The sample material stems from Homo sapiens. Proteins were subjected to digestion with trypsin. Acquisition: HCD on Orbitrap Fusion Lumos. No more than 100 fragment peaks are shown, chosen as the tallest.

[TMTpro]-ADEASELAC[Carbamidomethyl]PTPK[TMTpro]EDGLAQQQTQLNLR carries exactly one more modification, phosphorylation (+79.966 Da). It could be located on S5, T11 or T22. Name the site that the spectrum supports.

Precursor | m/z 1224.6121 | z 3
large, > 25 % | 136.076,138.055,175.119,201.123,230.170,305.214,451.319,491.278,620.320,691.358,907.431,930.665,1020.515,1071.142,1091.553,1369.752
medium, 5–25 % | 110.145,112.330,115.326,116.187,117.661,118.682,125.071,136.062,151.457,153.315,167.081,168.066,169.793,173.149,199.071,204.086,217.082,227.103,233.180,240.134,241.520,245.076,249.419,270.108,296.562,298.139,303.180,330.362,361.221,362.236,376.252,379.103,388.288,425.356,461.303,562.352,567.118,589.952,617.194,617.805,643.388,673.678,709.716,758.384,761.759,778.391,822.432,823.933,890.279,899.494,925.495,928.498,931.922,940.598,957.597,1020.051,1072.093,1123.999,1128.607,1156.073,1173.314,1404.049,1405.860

The site of modification is T11; the peptide is [TMTpro]-ADEASELAC[Carbamidomethyl]PT[Phospho]PK[TMTpro]EDGLAQQQTQLNLR. Judged by b6 at 907.431, b7 at 1020.515 and b8 at 1091.553, the fit is to T11 and not to S5. The ion evidence from y16(2+) at 1072.093, y9 at 1128.607 and y12 at 1369.752 matches a modified T11 and not a modification on T22.

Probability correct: 0.99
Assigned peaks: y1 at 175.119 | tag ion at 305.214 | b1 at 376.252 | b2 at 491.278 | b3 at 620.320 | y5 at 643.388 | b4 at 691.358 | b5 at 778.391 | b6 at 907.431 | b7 at 1020.515 | y16(2+) at 1072.093 | b8 at 1091.553 | y9 at 1128.607 | y12 at 1369.752